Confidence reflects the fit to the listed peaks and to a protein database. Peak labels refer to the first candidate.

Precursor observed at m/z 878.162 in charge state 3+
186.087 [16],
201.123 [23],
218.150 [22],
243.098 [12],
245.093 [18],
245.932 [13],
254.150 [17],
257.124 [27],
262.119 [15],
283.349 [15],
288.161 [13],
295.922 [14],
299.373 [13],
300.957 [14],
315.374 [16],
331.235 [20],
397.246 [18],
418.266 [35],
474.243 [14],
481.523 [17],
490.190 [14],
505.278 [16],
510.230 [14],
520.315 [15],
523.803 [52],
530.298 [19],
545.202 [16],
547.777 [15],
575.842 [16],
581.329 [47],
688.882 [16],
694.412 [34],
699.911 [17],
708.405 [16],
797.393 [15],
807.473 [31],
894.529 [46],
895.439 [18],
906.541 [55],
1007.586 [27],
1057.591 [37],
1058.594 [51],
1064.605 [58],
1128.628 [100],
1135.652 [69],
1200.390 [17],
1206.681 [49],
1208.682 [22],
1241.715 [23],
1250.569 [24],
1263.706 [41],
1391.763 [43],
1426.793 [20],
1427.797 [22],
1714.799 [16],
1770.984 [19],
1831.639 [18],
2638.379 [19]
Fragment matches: int(GQ) = 186.087, y2-NH3 = 201.123, y2 = 218.150, b2 = 243.098, int(AGQ) = 257.124, y3 = 331.235, y4 = 418.266, b10-H2O^2 = 523.803, y5 = 581.329, y6 = 694.412, b6 = 708.405, b7 = 807.473, y8 = 894.529, b8 = 906.541, b9 = 1007.586, y9 = 1057.591, b10 = 1064.605, y10 = 1128.628, b11 = 1135.652, b12 = 1206.681, y11 = 1241.715, b13 = 1263.706, b14 = 1391.763, y13 = 1426.793, y13 isotope = 1427.797
Rank 1: (ac)-AEPIRVVVTGAAGQIAYSLLYSIAK
Confidence in the match: confident
Next best: none in contention
PTMs: acetylation on the N-terminus; Calculated monoisotopic mass: 2631.4636 Da; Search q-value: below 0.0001; From protein: Malate dehydrogenase (LOC127355049, A0A8C4GJ15); Residues: 2-26; Measured neutral mass: 2631.464 Da; Order not shown by the fragments: A1-E2, P3-V6, S18-L19, A24-K25

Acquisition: The sample was obtained from Dicentrarchus labrax. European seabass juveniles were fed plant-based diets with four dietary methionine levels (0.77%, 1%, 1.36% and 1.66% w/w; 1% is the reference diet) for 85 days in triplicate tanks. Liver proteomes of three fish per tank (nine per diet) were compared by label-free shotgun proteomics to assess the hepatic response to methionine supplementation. Proteins were cut into peptides with trypsin. Note that the instrument was Q Exactive.